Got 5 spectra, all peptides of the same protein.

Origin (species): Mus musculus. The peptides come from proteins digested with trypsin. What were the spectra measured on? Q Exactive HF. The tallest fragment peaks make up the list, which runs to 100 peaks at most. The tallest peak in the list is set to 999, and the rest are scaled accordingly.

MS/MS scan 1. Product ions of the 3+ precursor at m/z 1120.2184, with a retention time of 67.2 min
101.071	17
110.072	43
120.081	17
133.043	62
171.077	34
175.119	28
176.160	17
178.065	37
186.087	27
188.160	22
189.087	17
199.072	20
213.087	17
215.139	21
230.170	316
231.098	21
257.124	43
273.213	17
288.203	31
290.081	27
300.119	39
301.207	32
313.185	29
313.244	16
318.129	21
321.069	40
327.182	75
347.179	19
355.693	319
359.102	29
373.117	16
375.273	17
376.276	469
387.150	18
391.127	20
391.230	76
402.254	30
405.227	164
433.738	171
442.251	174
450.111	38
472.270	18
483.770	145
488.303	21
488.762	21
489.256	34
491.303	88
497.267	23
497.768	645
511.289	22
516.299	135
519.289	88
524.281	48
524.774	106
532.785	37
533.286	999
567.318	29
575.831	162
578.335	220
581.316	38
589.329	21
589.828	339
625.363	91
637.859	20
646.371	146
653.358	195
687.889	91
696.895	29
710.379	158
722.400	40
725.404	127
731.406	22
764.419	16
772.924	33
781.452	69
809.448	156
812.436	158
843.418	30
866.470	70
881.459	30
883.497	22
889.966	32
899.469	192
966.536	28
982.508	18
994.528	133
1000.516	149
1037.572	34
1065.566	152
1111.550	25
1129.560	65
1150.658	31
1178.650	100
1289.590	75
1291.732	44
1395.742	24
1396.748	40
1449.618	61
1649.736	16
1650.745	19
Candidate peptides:
* [+229.1629]-ATNHGVGQAILTSTESLC[+57.0215]C[+57.0215]ETSSFSDK[+229.1629] (confidence 99%)
Marked peaks:
ion	m/z
imm. Q	101.071
imm. H	110.072
imm. F	120.081
imm. C(cam)	133.043
int. TS-H2O	171.077
int. GQ	186.087
int. TS	189.087
int. TE-H2O	213.087
int. LT	215.139
intact tag	230.170
int. TE	231.098
int. GQA	257.124
a_1	273.213
int. C[+57.0215]E	290.081
int. STE-H2O	300.119
b_1	301.207
int. QAI	313.185
int. STE	318.129
int. C[+57.0215]C[+57.0215]	321.069
b_4^2+	327.182
b_5-NH3^2+	347.179
b_5^2+	355.693
int. C[+57.0215]ET-H2O	373.117
y_1	376.276
int. C[+57.0215]ET	391.127
b_2	402.254
b_6^2+	405.227
b_7^2+	433.738
int. C[+57.0215]C[+57.0215]E	450.111
a_3	488.303
b_8-H2O^2+	488.762
b_8-NH3^2+	489.256
y_2	491.303
b_8^2+	497.768
b_3	516.299
b_9-H2O^2+	524.281
b_9-NH3^2+	524.774
b_9^2+	533.286
y_3	578.335
b_10-NH3^2+	581.316
b_10^2+	589.828
a_4	625.363
b_11-NH3^2+	637.859
b_11^2+	646.371
b_4	653.358
b_12-H2O^2+	687.889
b_12^2+	696.895
b_5	710.379
y_4	725.404
b_13-H2O^2+	731.406
a_6	781.452
b_6	809.448
y_5	812.436
b_7	866.470
y_6-H2O	881.459
b_16-H2O^2+	889.966
y_6	899.469
a_8	966.536
y_7-H2O	982.508
b_8	994.528
y_7	1000.516
a_9	1037.572
b_9	1065.566
y_8-H2O	1111.550
y_8	1129.560
a_10	1150.658
b_10	1178.650
y_9	1289.590
b_11	1291.732
y_10	1449.618
y_12	1649.736
y_12 iso1	1650.745

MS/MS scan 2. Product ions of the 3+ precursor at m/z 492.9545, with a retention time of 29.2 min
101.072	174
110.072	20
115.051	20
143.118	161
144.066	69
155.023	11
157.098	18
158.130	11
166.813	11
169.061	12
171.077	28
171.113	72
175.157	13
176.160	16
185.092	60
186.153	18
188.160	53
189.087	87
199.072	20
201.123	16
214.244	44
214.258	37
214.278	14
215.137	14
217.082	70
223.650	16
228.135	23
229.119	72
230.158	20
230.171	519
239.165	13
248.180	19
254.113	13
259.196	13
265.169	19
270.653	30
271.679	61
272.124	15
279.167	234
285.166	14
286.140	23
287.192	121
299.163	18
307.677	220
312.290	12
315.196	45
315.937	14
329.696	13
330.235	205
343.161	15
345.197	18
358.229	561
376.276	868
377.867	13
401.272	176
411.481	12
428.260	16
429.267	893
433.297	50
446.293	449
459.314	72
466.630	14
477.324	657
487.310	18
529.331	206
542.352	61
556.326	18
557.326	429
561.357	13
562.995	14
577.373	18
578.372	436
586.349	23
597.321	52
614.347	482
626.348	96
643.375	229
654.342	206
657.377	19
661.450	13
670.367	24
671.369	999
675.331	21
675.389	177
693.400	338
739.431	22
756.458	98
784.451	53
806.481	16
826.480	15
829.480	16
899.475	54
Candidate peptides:
* [+229.1629]-GAAQGGLDTTK[+229.1629] (confidence 99%)
Marked peaks:
ion	m/z
imm. Q	101.072
int. GG	115.051
int. GL-CO	143.118
int. GL	171.113
int. DT-CO	189.087
int. DT-H2O	199.072
int. LD-CO	201.123
int. DT	217.082
int. GGL	228.135
int. LD	229.119
y_2-H2O^2+	230.158
intact tag	230.171
y_2^2+	239.165
a_1	259.196
int. GLD	286.140
b_1	287.192
a_2	330.235
int. GGLD	343.161
b_2	358.229
y_1	376.276
a_3	401.272
b_3	429.267
y_2-H2O	459.314
y_2	477.324
a_4	529.331
b_4	557.326
y_3	578.372
a_5	586.349
b_5-NH3	597.321
b_5	614.347
a_6	643.375
b_6-NH3	654.342
b_6	671.369
y_4-H2O	675.389
y_4	693.400
a_7	756.458
b_7	784.451
y_5	806.481
b_8	899.475

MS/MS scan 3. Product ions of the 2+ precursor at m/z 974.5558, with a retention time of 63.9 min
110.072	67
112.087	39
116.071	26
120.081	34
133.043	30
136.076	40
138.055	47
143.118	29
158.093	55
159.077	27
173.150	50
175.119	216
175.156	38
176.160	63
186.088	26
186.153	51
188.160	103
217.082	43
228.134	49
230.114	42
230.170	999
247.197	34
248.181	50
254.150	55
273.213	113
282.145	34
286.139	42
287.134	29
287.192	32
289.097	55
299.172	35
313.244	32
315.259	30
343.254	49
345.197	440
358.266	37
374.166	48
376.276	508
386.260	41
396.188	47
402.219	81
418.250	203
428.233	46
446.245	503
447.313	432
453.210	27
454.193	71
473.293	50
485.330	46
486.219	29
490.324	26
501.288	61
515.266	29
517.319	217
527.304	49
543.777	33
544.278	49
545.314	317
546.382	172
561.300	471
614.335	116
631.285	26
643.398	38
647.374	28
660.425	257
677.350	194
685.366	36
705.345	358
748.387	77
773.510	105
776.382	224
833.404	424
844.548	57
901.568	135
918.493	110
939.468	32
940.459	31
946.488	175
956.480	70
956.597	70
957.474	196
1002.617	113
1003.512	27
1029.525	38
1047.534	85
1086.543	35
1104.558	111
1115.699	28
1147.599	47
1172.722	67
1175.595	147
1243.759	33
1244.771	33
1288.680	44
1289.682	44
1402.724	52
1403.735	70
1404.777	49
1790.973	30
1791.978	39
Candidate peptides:
* [+229.1629]-DTVC[+57.0215]AGLTGAINVAK[+229.1629] (confidence 99%)
Marked peaks:
ion	m/z
imm. C(cam)	133.043
int. TG	159.077
int. IN	228.134
int. TGA	230.114
intact tag	230.170
int. C[+57.0215]AG	289.097
int. AIN	299.172
b_1	345.197
y_1-H2O	358.266
y_1	376.276
a_2	418.250
b_2-H2O	428.233
b_2	446.245
y_2	447.313
a_3	517.319
b_3-H2O	527.304
b_3	545.314
y_3	546.382
y_4-NH3	643.398
y_4	660.425
a_4	677.350
b_4	705.345
a_5	748.387
y_5	773.510
b_5	776.382
b_6	833.404
y_6	844.548
y_7	901.568
a_7	918.493
b_7	946.488
y_8	1002.617
b_8-H2O	1029.525
b_8	1047.534
b_9-H2O	1086.543
b_9	1104.558
y_9	1115.699
a_10	1147.599
y_10	1172.722
b_10	1175.595
y_11	1243.759
y_11 iso1	1244.771
b_11	1288.680
b_11 iso1	1289.682
b_12	1402.724
b_12 iso1	1403.735

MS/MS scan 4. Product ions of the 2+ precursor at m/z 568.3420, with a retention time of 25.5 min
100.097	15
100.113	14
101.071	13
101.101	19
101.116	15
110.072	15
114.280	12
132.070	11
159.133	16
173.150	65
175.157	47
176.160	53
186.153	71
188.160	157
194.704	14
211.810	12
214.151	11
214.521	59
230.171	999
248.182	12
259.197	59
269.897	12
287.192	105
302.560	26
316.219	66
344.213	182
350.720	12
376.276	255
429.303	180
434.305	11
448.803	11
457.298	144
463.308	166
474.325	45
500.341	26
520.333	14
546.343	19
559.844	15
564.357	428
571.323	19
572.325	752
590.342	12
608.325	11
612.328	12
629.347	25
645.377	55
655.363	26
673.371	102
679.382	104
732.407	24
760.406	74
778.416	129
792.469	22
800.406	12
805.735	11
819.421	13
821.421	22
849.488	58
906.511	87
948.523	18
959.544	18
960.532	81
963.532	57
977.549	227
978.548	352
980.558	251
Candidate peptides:
* [+229.1629]-GGLDTSK[+229.1629] (confidence 99%)
Marked peaks:
ion	m/z
intact tag	230.171
a_1	259.197
b_1	287.192
a_2	316.219
b_2	344.213
y_1	376.276
a_3	429.303
b_3	457.298
y_2	463.308
y_3-H2O	546.343
y_3	564.357
b_4	572.325
a_5	645.377
b_5-H2O	655.363
b_5	673.371
y_4	679.382
a_6	732.407
b_6	760.406
y_5	792.469
y_6	849.488

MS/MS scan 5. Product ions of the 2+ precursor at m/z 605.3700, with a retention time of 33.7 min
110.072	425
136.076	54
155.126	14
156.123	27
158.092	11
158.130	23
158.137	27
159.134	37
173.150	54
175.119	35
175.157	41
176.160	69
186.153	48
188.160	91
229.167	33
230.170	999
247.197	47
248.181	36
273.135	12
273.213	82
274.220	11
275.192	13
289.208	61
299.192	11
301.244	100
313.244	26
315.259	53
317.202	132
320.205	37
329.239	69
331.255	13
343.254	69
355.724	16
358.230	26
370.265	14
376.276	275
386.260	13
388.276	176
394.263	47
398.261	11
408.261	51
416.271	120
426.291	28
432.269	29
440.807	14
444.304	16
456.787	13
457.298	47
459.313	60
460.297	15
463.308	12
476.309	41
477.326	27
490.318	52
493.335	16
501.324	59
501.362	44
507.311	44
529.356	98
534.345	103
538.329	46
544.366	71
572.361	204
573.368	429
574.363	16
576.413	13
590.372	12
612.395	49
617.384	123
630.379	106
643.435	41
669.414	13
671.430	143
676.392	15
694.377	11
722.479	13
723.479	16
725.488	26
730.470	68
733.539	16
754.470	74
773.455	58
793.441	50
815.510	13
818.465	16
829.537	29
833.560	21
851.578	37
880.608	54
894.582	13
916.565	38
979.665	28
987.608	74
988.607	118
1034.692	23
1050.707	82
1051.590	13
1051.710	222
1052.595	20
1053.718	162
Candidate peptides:
* [+229.1629]-SVLM[+15.9949]GTK[+229.1629] (confidence 98%)
Marked peaks:
ion	m/z
intact tag	230.170
a_1	289.208
b_1	317.202
y_1	376.276
a_2	388.276
b_2-H2O	398.261
b_2	416.271
y_2-H2O	459.313
y_2-NH3	460.297
y_2	477.326
a_3	501.362
b_3	529.356
y_3	534.345
precursor-CH4SO^2+	573.368
b_4-CH4SO	612.395
y_4-CH4SO	617.384
b_5-CH4SO	669.414
b_4	676.392
y_5-CH4SO	730.470
y_6-CH4SO	829.537
Apparently also in the isolation window: [+229.1629]-LTGAVM[+15.9949]HYGNM[+15.9949]K[+229.1629]/3 at m/z 604.66, with b_2 444.304, b_3 501.324, b_4 572.361, b_5 671.430, y_4 694.377, b_6 818.465

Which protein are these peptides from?
Perilipin-4 (Plin4, O88492).

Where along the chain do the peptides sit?
GGLDTSK (151-157), GAAQGGLDTTK (312-322), DTVCAGLTGAINVAK (396-410), SVLMGTK (422-428), ATNHGVGQAILTSTESLCCETSSFSDK (1114-1140).

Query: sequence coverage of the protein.
5% (67 of 1403 residues).